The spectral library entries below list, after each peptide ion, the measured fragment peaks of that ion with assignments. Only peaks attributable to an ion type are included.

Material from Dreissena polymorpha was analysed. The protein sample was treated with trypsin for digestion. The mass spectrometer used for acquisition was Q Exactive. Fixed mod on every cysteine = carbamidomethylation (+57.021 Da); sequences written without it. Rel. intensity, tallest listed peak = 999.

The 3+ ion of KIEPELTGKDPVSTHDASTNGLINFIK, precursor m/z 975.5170
227.102 : 418 EP internal
260.197 : 377 y2
353.219 : 695 b3-H2O
371.231 : 945 b3
407.265 : 347 y3
521.308 : 734 y4
626.346 : 346 PELTGK internal
634.393 : 257 y5
715.372 : 519 y13(2+)
907.470 : 629 y17(2+)
1019.581 : 353 y9
1089.537 : 353 b21(2+)
1106.623 : 617 y10
1111.608 : 999 b10
1146.078 : 198 b22(2+)
1146.573 : 364 b22(2+) iso1
1177.656 : 637 y11
1277.659 : 600 y24(2+)
1292.686 : 946 y12
1429.735 : 438 y13
1617.800 : 198 y15
1813.937 : 527 y17
Estimated confidence: 0.99

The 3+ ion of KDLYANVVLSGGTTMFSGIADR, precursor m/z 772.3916
175.119 : 826 y1
185.129 : 173 IA internal
201.124 : 226 LS internal
226.119 : 346 b2-H2O
339.203 : 195 b3-H2O
361.183 : 293 y3
474.266 : 162 y4
531.289 : 556 y5
591.313 : 174 b5
618.324 : 682 y6
688.330 : 160 b6-NH3
705.353 : 303 b6
765.388 : 999 y7
804.427 : 515 b7
896.425 : 584 y8
903.495 : 485 b8
997.475 : 357 y9
1016.571 : 247 b9
1212.574 : 213 y12
1299.597 : 281 y13
1412.687 : 155 y14
Estimated confidence: 0.99

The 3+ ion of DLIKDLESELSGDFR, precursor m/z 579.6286
120.081 : 140 imm F
175.118 : 144 y1
189.087 : 32 ES-CO internal
199.071 : 37 ES-H2O internal
201.123 : 471 a2
217.081 : 48 ES internal
229.118 : 202 b2
260.087 : 31 SGD internal
305.160 : 40 y2-NH3
322.187 : 999 y2
342.202 : 35 b3
437.217 : 33 y3
486.255 : 41 KDLE internal
494.233 : 216 y4
581.267 : 642 y5
585.321 : 40 b5
694.354 : 239 y6
698.402 : 50 b6
823.385 : 28 y7
827.445 : 51 b7
896.469 : 33 b8-H2O
910.430 : 44 y8
1043.536 : 29 b9
1267.573 : 30 y11
Estimated confidence: 0.99